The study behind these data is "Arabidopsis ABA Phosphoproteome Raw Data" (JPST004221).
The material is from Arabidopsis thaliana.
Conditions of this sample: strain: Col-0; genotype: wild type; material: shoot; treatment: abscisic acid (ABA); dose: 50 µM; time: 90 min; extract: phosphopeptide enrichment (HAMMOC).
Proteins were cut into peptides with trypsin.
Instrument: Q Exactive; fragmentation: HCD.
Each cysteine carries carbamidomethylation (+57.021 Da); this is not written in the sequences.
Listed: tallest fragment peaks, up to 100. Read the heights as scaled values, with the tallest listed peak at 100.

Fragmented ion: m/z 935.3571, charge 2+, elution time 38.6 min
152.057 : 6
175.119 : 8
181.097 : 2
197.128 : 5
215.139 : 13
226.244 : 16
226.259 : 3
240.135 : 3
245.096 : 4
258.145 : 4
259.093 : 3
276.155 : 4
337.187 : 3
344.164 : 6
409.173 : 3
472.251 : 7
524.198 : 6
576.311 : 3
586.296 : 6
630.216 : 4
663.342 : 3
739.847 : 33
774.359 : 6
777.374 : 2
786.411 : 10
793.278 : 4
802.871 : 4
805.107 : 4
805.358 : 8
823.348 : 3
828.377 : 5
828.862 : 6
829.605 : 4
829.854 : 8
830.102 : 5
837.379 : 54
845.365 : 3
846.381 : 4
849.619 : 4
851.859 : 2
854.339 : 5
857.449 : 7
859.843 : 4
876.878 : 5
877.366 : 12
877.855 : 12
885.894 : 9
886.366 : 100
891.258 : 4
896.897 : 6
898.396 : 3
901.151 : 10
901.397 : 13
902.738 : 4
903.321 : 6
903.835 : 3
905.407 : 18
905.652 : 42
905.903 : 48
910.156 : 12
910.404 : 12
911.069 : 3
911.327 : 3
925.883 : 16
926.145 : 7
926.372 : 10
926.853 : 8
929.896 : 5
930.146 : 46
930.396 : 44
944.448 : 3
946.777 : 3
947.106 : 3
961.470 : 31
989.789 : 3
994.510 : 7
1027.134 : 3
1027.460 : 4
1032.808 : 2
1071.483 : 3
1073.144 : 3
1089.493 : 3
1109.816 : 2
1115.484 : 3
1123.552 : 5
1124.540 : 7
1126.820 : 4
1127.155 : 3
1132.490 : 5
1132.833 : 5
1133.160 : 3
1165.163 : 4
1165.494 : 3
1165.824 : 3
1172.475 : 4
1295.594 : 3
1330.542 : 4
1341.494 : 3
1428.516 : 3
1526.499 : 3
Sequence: S(ph)GS(ph)PEEEHASINPAER (0.99)
Modified residues: phosphorylation on S1 and phosphorylation on S3 | Molecular formula: C69H110N22O35P2 | Calculated monoisotopic mass: 1868.6979 Da | Precursor mass error: +0.9 ppm | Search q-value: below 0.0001
Labelled peaks:
m/z 886.366: precursor-H3PO4²⁺
m/z 739.847: y(13)²⁺
m/z 786.411: y(7)
m/z 926.853: precursor-NH3²⁺
m/z 175.119: y(1)
m/z 857.449: y(8)
m/z 994.510: y(9)
m/z 472.251: y(4)
m/z 774.359: y(14)-H3PO4²⁺
m/z 586.296: y(5)
m/z 1123.552: y(10)
m/z 802.871: y(15)-H3PO4²⁺
m/z 823.348: y(14)²⁺
m/z 851.859: y(15)²⁺